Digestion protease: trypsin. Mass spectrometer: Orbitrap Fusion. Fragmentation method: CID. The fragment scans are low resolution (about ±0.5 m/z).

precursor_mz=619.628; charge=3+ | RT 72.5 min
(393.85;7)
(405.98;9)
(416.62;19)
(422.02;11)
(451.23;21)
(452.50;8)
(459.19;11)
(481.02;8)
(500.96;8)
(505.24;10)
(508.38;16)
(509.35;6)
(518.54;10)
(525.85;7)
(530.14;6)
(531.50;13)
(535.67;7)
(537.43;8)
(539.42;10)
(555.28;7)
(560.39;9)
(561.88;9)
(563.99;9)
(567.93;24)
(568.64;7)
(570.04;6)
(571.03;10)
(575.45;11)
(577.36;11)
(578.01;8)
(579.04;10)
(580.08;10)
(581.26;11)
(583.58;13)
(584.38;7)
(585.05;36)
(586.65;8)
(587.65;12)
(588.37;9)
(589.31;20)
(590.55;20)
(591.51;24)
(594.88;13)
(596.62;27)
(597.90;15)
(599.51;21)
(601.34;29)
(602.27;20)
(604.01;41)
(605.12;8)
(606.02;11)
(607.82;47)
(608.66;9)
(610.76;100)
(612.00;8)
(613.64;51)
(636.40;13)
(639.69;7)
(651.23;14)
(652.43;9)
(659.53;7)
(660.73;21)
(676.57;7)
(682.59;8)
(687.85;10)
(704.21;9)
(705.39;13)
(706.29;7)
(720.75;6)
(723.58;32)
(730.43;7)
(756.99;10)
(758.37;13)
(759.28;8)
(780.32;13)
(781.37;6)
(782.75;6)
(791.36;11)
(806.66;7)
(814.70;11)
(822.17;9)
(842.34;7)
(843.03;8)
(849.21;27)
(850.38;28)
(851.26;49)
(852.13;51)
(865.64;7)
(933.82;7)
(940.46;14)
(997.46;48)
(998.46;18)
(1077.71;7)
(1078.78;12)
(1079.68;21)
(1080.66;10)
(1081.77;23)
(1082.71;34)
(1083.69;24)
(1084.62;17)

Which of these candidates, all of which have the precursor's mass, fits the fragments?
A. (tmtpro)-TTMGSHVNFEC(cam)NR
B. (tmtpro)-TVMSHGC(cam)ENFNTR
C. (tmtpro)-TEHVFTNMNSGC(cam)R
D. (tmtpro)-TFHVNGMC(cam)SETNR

Pick B, (tmtpro)-TVMSHGC(cam)ENFNTR.

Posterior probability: 99%
Peak identities: {"b(6)++": 459.19, "b(2)": 505.24, "y(4)": 537.43, "b(7)++": 539.42, "y(9)++": 567.93, "b(8)++": 604.01, "prec-H2O+++": 613.64, "b(3)": 636.40, "y(5)": 651.23, "b(9)++": 660.73, "b(4)-H2O": 705.39, "b(4)-H2O iso1": 706.29, "b(4)": 723.58, "y(6)": 780.32, "y(6) iso1": 781.37, "b(11)++": 791.36, "y(7)": 940.46, "y(8)": 997.46, "y(8) iso1": 998.46, "b(7)": 1077.71}